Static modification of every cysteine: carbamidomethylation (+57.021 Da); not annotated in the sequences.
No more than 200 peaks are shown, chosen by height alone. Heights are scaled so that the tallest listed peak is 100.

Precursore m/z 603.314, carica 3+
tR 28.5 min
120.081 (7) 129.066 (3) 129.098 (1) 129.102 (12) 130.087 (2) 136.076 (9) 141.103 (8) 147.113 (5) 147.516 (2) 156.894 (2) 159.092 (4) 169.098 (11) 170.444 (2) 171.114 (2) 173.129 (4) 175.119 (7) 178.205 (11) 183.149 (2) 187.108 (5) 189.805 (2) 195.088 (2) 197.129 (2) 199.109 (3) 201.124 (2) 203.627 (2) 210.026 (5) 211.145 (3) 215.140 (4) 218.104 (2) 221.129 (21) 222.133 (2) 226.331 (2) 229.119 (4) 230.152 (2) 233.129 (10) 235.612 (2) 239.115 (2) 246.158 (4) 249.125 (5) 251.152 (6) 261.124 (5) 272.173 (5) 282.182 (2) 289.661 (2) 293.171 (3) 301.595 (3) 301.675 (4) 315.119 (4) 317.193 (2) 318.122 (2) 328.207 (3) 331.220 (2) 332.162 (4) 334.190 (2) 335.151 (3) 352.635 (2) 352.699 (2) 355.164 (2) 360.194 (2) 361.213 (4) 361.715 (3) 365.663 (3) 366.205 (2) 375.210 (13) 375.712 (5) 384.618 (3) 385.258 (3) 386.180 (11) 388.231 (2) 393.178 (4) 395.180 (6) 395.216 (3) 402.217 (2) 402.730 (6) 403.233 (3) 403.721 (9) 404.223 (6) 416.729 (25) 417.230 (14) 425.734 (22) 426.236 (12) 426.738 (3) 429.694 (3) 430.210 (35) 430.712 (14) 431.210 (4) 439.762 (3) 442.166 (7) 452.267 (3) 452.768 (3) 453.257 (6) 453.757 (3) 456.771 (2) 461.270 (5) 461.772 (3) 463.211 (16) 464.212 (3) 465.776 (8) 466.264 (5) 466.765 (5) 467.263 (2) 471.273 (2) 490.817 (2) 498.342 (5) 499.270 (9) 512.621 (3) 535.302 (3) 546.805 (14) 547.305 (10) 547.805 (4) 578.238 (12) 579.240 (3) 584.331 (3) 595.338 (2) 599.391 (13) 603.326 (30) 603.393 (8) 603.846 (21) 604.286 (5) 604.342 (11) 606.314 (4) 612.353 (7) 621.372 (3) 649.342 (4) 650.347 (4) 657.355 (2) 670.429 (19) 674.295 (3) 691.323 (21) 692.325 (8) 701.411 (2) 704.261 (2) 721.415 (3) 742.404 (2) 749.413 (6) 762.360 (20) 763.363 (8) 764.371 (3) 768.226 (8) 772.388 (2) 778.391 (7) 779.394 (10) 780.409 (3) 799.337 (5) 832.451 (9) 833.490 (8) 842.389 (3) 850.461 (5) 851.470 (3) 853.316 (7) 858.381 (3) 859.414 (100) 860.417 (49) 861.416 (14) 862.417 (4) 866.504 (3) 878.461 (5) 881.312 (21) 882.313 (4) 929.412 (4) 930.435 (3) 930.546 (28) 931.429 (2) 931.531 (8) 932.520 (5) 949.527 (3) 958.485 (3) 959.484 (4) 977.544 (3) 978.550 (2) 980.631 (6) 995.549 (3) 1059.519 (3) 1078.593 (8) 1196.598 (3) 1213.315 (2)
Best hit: TFHLLHTVPALDQCR
Est. probability: 99%
Modifications: only the fixed ones
Bond coverage: 13 of 14
Protein's organism: Homo sapiens
Measured neutral mass: 1806.920 Da
Order not fixed by the main ion series: T1-F2
Assigned peaks: F immonium = 120.08 | int(PA-CO) = 141.10 | int(PA) = 169.10 | int(TV-CO) = 173.13 | y1 = 175.12 | int(VP) = 197.13 | int(TV) = 201.12 | a2 = 221.13 | a2 iso1 = 222.13 | int(LD) = 229.12 | int(HT) = 239.12 | b2 = 249.13 | int(HL) = 251.15 | int(PAL) = 282.18 | y2-NH3 = 318.12 | y2 = 335.15 | b6-H2O²⁺ = 366.21 | b6²⁺ = 375.21 | b6²⁺ iso1 = 375.71 | b3 = 386.18 | b7-H2O²⁺ = 416.73 | b7-H2O²⁺ iso1 = 417.23 | b7²⁺ = 425.73 | b7²⁺ iso1 = 426.24 | b7²⁺ iso2 = 426.74 | y7²⁺ = 430.21 | y7²⁺ iso1 = 430.71 | y7²⁺ iso2 = 431.21 | y3 = 463.21 | y3 iso1 = 464.21 | b8-H2O²⁺ = 466.26 | b8-H2O²⁺ iso1 = 466.77 | b8-H2O²⁺ iso2 = 467.26 | a4 = 471.27 | b4 = 499.27 | y4 = 578.24 | y4 iso1 = 579.24 | b5 = 612.35 | y5-NH3 = 674.30 | y5 = 691.32 | y5 iso1 = 692.33 | a6 = 721.42 | b6 = 749.41 | y6 = 762.36 | y6 iso1 = 763.36 | y6 iso2 = 764.37 | y13²⁺ = 780.41 | b7-H2O = 832.45 | y7-NH3 = 842.39 | b7 = 850.46 | b7 iso1 = 851.47 | y7 = 859.41 | y7 iso1 = 860.42 | y7 iso2 = 861.42 | y7 iso3 = 862.42 | b8 = 949.53 | y8 = 958.49 | y10 = 1196.60
Probable second peptide in the scan: HSFATEGAGAVENFAAAR (3+), giving y2 = 246.16 | y3 = 317.19 | y4 = 388.23 | y5 = 535.30 | y6 = 649.34 | y7 = 778.39 | b9 = 858.38 | b10 = 929.41

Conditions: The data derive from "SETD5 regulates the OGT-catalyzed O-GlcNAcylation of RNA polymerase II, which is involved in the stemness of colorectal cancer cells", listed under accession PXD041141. The biological source of the sample is Homo sapiens. The study asks how SETD5 drives stemness of colorectal cancer cells and whether it mediates OGT-catalyzed O-GlcNAcylation of RNA polymerase II. For mass spectrometry, Flag-tagged SETD5 was expressed in HEK293T cells together with OGT under OGA inhibitor (Thiamet-G) treatment, immunoprecipitated, and gel-digested to map its O-GlcNAcylation sites. Conditions of this sample: material: cells; genotype: overexpression of Flag-tagged SETD5 and OGT; treatment: Thiamet-G (OGA inhibitor); extract: anti-FLAG immunoprecipitation, SETD5 gel band in-gel tryptic digest. The proteins were cleaved with trypsin. Spectra were acquired by HCD fragmentation; the instrument was Orbitrap Fusion Lumos.